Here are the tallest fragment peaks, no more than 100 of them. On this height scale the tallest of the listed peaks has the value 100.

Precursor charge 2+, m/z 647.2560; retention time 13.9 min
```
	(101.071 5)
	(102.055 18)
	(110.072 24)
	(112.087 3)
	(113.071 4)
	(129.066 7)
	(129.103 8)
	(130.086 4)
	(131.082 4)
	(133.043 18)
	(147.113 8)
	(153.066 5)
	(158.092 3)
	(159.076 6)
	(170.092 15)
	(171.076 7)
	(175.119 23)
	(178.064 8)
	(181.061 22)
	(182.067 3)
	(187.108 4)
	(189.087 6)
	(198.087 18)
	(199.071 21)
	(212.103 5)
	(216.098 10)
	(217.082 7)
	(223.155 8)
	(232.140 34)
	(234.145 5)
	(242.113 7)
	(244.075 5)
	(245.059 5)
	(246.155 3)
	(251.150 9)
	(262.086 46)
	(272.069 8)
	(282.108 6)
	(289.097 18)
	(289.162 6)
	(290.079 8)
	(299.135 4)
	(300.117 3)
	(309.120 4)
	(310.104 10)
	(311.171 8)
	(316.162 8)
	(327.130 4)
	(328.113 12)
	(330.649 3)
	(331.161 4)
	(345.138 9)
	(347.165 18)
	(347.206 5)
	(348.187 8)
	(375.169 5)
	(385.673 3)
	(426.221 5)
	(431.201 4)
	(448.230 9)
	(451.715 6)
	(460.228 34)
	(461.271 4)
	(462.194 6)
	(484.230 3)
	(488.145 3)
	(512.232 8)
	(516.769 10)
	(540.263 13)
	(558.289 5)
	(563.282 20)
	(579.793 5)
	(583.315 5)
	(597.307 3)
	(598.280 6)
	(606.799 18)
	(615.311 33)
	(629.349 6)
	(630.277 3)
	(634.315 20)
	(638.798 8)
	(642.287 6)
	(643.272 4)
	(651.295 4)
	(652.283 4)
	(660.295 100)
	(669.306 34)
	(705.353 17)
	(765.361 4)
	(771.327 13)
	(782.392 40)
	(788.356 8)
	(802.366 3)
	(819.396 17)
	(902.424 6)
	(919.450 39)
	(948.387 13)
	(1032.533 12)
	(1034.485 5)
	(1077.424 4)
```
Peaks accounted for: 175.119: y1; 232.140: y2; 347.165: y3; 462.194: y4; 660.295: y6; 330.649: y6^2; 788.356: y7; 948.387: y8; 1077.424: y9; 217.082: b2; 158.092: y1-NH3; 642.287: y6-H2O; 643.272: y6-NH3; 771.327: y7-NH3; 385.673: y7-H2O^2; 199.071: b2-H2O; 328.113: b3-H2O; 488.145: b4-H2O; 102.055: a1; 189.087: a2; 101.071: Imm-Q; 112.087: Imm-R-NH3; 133.043: Imm-C(cam)
Putative IDs:
- ESEC(+57.02)QPTDDGR (0.99)
Error: +2.7 ppm
Matched intensity: 30%
Backbone bonds with an ion: 8 of 10
Protein match: Secreted protein (CELE_T02E9.5, Q9U382)
Position in protein: 72-82
Protein's organism: Caenorhabditis elegans
Order taken from the database: E1-S2, P6-T7

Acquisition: Organisms in this study: Caenorhabditis elegans and Homo sapiens. Proteins were digested with trypsin. Fragmentation by HCD; spectra measured on Q Exactive HF.